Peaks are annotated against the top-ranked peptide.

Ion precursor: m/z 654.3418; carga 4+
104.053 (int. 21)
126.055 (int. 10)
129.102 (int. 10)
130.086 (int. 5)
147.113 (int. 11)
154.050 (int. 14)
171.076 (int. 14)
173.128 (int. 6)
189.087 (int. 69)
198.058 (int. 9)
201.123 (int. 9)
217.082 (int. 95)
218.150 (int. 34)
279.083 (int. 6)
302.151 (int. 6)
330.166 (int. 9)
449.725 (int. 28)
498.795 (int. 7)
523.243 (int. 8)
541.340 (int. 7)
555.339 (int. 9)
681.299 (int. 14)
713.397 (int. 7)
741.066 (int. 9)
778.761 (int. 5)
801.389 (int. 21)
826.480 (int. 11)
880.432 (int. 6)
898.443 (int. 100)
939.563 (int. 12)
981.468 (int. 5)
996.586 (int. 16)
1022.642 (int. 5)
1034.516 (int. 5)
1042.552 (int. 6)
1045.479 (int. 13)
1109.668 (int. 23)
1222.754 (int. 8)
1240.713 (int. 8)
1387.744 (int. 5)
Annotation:
| m/z | ion |
|---|---|
| 147.113 | y1 +K |
| 218.150 | y2 +A |
| 801.389 | y7 |
| 898.443 | y8 +P |
| 449.725 | y8++ |
| 1045.479 | y9 +M(ox) |
| 523.243 | y9++ |
| 217.082 | b2 +SE |
| 330.166 | b3 +I |
| 1042.552 | b10 |
| 129.102 | y1-H2O |
| 130.086 | y1-NH3 |
| 201.123 | y2-NH3 |
| 880.432 | y8-H2O |
| 189.087 | a2 |
| 279.083 | int MM(ox) |
| 302.151 | int GLM |
| 681.299 | int PPAHYD |
| 104.053 | immonium M |
Top candidate: SEISGDLARLILGLMM(ox)PPAHYDAK
Certainty: 90%
Mods: oxidation on M16 | Molecular formula: C115H188N30O35S2 | Monoisotopic mass: 2613.3295 Da | Precursor error: +3.3 ppm | Matched intensity: 71% | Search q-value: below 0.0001 | Neutral mass: 2613.338 Da

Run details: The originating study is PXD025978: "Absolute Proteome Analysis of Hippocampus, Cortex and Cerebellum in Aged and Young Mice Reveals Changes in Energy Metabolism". In terms of species, the sample is from Mus musculus. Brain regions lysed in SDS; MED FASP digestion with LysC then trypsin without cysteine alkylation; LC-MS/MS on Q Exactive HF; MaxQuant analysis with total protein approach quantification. Sample details: strain: C57BL/10J; extract: SDS lysate, MED FASP LysC and trypsin digest. Digestion enzyme: trypsin. The instrument in this experiment was Q Exactive HF; ions were fragmented by HCD.